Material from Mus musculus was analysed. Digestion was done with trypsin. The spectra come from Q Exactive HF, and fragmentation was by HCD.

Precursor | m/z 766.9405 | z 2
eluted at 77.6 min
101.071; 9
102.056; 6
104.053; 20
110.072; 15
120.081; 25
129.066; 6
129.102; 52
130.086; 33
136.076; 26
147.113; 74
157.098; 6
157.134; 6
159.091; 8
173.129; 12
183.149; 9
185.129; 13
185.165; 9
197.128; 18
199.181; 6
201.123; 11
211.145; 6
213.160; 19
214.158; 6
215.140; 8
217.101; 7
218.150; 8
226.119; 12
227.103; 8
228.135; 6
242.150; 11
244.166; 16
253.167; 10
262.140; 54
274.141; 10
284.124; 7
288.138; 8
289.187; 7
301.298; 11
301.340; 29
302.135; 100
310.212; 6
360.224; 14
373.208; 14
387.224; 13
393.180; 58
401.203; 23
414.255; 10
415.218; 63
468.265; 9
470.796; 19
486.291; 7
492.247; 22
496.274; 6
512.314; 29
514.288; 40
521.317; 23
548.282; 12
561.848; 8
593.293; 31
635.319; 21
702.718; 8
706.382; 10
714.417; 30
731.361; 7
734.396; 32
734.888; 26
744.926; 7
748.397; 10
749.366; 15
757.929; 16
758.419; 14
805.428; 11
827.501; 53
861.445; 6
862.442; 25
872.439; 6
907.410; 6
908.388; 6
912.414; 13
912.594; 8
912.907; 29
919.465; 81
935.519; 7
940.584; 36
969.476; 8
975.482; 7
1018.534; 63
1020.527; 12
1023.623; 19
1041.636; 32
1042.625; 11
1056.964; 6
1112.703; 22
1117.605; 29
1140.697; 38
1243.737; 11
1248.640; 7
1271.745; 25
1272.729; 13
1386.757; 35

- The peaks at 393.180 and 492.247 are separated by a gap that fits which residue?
  Taking the difference yields 99.067, in agreement with valine (V), residue mass 99.068.

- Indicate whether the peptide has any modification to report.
  No.

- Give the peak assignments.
  y1 +K (147.113); y2 +D (262.140); y3 +M (393.180); y4 +V (492.247); y5 +T (593.293); y6 +I (706.382); b6 (714.417); b7 +I (827.501); b7^2 (414.255); b8 +I (940.584); b8^2 (470.796); b9 +T (1041.636); b9^2 (521.317); b10 +V (1140.697); b11 +M (1271.745); b12 +D (1386.757); y1-H2O (129.102); y1-NH3 (130.086); y10-NH3 (1117.605); b2-NH3 (253.167); b9-H2O (1023.623); b9-H2O^2 (512.314); b10-H2O^2 (561.848); a8 (912.594); a10 (1112.703); a11 (1243.737); p-H2O^2 (757.929); p-NH3^2 (758.419); immonium E (102.056); immonium M (104.053)

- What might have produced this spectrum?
  #1 LRETTIIITVMDK - 0.99

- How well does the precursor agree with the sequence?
  Since the calculated m/z is 766.9395, the error works out to +1.4 ppm.

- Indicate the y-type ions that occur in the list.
  y1, y2, y3, y4, y5 and y6.